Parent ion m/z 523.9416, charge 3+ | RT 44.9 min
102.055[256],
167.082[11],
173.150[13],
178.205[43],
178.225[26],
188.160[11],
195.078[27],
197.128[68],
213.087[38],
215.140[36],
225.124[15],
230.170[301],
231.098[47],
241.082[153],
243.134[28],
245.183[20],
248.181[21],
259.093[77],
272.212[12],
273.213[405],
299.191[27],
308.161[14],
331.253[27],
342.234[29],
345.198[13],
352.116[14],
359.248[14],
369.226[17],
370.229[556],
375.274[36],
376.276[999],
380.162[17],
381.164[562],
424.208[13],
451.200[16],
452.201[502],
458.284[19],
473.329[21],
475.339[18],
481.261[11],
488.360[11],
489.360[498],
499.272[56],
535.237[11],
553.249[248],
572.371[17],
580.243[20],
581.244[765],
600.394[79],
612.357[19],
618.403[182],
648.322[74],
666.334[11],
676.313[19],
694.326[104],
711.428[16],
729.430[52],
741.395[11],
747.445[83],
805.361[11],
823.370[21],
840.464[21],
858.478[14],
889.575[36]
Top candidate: (+229.16)-C(+47.98)AELEEELK(+229.16) [high, 90%]
Elemental formula: C60[13C]8H114N12[15N]2O25S; Precursor error: +1.3 ppm; Explained intensity: 74%; Cleavages seen: 8 of 8; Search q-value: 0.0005; Protein match: Tropomyosin alpha-1 chain (Tpm1, P58771); Position in protein: 190-198; Organism: Mus musculus; Observed mass: 1568.803 Da
Labelled peaks: 102.055 is E immonium, 215.140 is int EL-CO, 225.124 is int EL-H2O, 230.170 is cleaved tag, 231.098 is int EE-CO, 241.082 is int EE-H2O, 243.134 is int EL, 245.183 is y2++, 259.093 is int EE, 359.248 is y1-NH3, 376.276 is y1, 381.164 is b1, 424.208 is a2, 452.201 is b2, 489.360 is y2, 553.249 is a3, 581.244 is b3, 600.394 is y3-H2O, 618.403 is y3, 666.334 is a4, 676.313 is b4-H2O, 694.326 is b4, 729.430 is y4-H2O, 747.445 is y4, 805.361 is b5-H2O, 823.370 is b5, 858.478 is y5-H2O

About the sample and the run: The origin of the sample is Mus musculus. Conditions of this sample: run type: fraction series; material: tibialis anterior muscle. Protease: trypsin. Fragmentation was carried out by HCD, with LTQ Orbitrap Elite as the instrument.